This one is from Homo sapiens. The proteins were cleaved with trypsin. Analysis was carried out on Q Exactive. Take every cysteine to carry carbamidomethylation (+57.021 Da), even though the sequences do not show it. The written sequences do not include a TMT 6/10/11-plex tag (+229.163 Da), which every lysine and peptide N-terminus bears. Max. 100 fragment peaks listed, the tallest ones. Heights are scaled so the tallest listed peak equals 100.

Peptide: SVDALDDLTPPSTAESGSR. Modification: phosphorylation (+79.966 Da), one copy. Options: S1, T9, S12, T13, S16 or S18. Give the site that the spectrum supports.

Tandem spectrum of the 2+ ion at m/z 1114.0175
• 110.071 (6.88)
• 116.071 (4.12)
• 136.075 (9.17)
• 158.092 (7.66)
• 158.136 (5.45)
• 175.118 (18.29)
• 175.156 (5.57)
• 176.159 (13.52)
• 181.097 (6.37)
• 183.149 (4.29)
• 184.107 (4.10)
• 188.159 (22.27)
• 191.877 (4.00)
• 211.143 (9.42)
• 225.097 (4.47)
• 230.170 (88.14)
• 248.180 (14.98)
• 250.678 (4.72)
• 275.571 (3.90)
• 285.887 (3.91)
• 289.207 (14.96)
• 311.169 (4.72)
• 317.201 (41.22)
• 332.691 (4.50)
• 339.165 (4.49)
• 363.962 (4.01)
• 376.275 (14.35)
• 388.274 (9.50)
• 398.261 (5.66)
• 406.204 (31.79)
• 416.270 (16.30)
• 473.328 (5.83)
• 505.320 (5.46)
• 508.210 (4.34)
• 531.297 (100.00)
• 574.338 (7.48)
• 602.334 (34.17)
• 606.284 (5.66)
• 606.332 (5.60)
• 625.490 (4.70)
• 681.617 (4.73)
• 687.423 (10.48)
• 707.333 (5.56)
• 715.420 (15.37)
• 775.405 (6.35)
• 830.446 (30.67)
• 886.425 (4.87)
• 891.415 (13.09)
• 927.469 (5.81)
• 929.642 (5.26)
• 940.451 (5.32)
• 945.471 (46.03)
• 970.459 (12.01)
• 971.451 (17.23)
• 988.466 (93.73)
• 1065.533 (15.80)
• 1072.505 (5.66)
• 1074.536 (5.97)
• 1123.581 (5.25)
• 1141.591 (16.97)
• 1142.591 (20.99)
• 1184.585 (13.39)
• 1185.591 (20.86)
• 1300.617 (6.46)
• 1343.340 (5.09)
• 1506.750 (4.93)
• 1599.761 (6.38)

The fragment evidence, y9 at 891.415 and y10 at 988.466, agrees with T9 but not with S12. Take y7 at 707.333, y9 at 891.415 and y10 at 988.466: this evidence fits T9 and not T13. The ions y4 at 406.204, y9 at 891.415 and y10 at 988.466 fit T9 and not S16. Modified at T9: SVDALDDLT(ph)PPSTAESGSR.

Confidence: 99%
Identified fragments:
- 158.09: y1-NH3
- 175.12: y1
- 230.17: intact tag
- 289.21: a1
- 317.20: b1
- 388.27: a2
- 398.26: b2-H2O
- 406.20: y4
- 416.27: b2
- 531.30: b3
- 574.34: a4
- 602.33: b4
- 606.28: y6
- 687.42: a5
- 707.33: y7
- 715.42: b5
- 830.45: b6
- 891.42: y9
- 927.47: b7-H2O
- 945.47: b7
- 970.46: y10-H2O
- 988.47: y10
- 1141.59: b9-H3PO4
- 1142.59: b9-H3PO4 isotope
- 1184.59: y12-H3PO4